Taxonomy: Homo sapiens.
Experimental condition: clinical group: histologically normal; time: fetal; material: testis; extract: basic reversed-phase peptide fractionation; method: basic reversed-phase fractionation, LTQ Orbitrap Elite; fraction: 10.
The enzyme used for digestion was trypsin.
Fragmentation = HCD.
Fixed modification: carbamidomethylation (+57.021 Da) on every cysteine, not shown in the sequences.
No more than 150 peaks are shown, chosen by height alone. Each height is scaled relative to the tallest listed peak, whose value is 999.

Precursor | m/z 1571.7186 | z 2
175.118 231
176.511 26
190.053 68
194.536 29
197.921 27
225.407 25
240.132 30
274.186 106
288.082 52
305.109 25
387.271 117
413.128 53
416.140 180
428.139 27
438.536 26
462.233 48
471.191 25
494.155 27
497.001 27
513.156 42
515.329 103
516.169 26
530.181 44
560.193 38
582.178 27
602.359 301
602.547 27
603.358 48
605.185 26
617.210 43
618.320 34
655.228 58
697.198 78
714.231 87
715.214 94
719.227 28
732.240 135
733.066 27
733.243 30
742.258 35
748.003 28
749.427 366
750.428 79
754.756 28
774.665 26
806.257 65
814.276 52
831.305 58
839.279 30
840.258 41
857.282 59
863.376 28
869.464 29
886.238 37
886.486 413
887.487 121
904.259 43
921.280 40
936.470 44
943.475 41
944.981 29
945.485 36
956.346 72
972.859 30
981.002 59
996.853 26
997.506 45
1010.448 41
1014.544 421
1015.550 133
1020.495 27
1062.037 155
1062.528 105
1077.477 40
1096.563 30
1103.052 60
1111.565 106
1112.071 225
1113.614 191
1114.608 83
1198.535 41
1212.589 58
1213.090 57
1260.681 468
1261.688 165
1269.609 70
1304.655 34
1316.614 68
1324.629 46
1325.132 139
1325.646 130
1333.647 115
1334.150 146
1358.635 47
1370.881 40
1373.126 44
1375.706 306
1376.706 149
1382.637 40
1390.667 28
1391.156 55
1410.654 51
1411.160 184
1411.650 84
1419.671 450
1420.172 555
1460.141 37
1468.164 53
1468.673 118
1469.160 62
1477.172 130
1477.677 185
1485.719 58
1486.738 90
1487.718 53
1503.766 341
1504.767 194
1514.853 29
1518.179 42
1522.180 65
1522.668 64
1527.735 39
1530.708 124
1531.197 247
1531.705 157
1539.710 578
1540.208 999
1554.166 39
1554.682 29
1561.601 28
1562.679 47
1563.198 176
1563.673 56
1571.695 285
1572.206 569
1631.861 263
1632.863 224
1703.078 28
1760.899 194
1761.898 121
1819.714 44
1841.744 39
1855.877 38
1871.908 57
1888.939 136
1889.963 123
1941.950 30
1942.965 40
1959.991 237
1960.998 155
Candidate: (carb)-M(ox)NGDQNSDVYAQEKQDFVQHFSQIVR (0.99)
Modifications: carbamylation on the N-terminus and oxidation on M1
Formula: C133H200N40O47S
Mass error: +0.5 ppm
Explained intensity: 63%
Bonds covered: 23 of 25
Order taken from the database: M1-N2, S7-D8
Assignments: y1 +R (175.118) | y2 +V (274.186) | y3 +I (387.271) | y4 +Q (515.329) | y5 +S (602.359) | y6 +F (749.427) | y7 +H (886.486) | y8 +Q (1014.544) | y9 +V (1113.614) | y10 +F (1260.681) | y11 +D (1375.706) | y12 +Q (1503.766) | y13 +K (1631.861) | y14 +E (1760.899) | y15++ +Q (944.981) | y16 +A (1959.991) | y17++ +Y (1062.037) | y18++ +V (1111.565) | y20++ +SD (1212.589) | y21++ +N (1269.609) | y22++ +Q (1333.647) | y23++ +D (1391.156) | y24++ +G (1419.671) | y7-NH3 (869.464) | y12-NH3 (1486.738) | y15-NH3++ (936.470) | y16-NH3 (1942.965) | y18-NH3++ (1103.052) | y22-H2O++ (1324.629) | y22-NH3++ (1325.132) | y23-NH3++ (1382.637) | y24-H2O++ (1410.654) | y24-NH3++ (1411.160) | p-CH4SO++ (1539.710) | p-NH3++ (1563.198) | VYAQ internal (462.233) | y5 M+1 (603.358) | y6 M+1 (750.428) | y7 M+1 (887.487) | y15++ M+1 (945.485) | y8 M+1 (1015.550) | y18++ M+1 (1112.071) | y9 M+1 (1114.608) | y20++ M+1 (1213.090) | y10 M+1 (1261.688) | y22++ M+1 (1334.150) | y11 M+1 (1376.706) | y24-NH3++ M+1 (1411.650) | y24++ M+1 (1420.172) | y12 M+1 (1504.767) | p-CH4SO++ M+1 (1540.208) | y13 M+1 (1632.863) | y14 M+1 (1761.898) | y16 M+1 (1960.998)